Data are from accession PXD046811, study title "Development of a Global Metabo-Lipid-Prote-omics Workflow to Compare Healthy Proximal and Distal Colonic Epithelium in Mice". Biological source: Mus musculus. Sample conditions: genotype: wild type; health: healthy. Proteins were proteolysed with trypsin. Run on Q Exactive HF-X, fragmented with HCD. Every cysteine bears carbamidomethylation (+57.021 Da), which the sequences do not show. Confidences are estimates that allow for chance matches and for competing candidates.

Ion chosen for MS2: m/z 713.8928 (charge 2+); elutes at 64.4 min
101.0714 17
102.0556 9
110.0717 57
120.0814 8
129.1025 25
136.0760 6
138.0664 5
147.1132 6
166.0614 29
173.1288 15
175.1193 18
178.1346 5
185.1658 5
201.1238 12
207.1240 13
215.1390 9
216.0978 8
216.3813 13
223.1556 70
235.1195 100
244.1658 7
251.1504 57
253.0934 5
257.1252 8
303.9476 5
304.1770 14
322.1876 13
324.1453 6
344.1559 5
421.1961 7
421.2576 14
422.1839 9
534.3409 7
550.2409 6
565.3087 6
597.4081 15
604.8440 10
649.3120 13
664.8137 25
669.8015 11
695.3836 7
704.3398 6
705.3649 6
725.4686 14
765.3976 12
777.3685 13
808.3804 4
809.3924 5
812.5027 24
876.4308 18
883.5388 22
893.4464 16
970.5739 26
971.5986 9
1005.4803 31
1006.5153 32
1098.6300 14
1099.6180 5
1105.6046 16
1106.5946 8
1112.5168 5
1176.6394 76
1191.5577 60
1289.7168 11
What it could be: {"HIAVLQAEVYGAR": "secure, 99%"}
Chemical formula: C64H103N19O18 | Mass error: -1.3 ppm | Share of listed intensity explained: 40% | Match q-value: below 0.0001 | Neutral mass: 1425.771 Da | Order not shown by the fragments: A7-E8, V9-A12
Labelled peaks: 101.0714: immonium Q, 102.0556: immonium E, 110.0717: immonium H, 136.0760: immonium Y, 175.1193: y1, 223.1556: a2, 251.1504: b2, 304.1770: b3-H2O, 322.1876: b3, 421.2576: b4, 534.3409: b5, 565.3087: y5, 765.3976: y7, 876.4308: y8-NH3, 893.4464: y8, 1105.6046: y10, 1106.5946: b10-H2O, 1176.6394: y11, 1289.7168: y12
Further peaks fit a co-eluting peptide: LSQQSASGAPVLLR, 2+, precursor 713.91. Ions: 201.1238: b2, 597.4081: y5, 725.4686: y7, 812.5027: y8, 883.5388: y9, 970.5739: y10, 1098.6300: y11